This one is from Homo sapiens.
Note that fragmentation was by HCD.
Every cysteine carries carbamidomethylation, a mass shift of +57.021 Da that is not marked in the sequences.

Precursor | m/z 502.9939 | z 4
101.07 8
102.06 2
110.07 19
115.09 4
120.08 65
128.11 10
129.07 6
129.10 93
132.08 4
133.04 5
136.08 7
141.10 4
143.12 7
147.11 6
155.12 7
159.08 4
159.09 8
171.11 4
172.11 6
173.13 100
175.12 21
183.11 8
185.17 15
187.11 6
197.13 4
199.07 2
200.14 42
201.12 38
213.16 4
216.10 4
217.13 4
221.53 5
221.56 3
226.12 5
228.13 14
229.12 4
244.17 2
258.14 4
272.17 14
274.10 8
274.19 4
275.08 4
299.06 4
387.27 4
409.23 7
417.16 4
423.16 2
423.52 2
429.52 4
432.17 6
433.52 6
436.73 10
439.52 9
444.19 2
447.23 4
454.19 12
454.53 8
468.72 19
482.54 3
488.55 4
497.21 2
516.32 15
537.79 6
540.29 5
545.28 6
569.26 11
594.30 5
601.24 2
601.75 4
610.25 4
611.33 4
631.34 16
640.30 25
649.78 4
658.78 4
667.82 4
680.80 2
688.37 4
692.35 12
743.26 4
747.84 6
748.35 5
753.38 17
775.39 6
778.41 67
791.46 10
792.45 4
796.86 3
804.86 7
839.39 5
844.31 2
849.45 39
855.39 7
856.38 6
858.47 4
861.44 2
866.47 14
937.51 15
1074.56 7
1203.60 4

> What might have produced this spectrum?
SLVTNCMEHALIACHPR
Certainty: very strong, 99%

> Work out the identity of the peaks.
102.06  Imm-E
110.07  Imm-H
133.04  Imm-C(cam)
173.13  a(2)
175.12  y(1)
183.11  b(2)-H2O
201.12  b(2)
272.17  y(2)
409.23  y(3)
537.79  y(9)++
569.26  y(4)
640.30  y(5)
667.82  y(11)++
747.84  y(12)++
753.38  y(6)
804.86  y(13)++
849.45  y(7)-NH3
855.39  y(14)++
866.47  y(7)
937.51  y(8)
1074.56  y(9)
1203.60  y(10)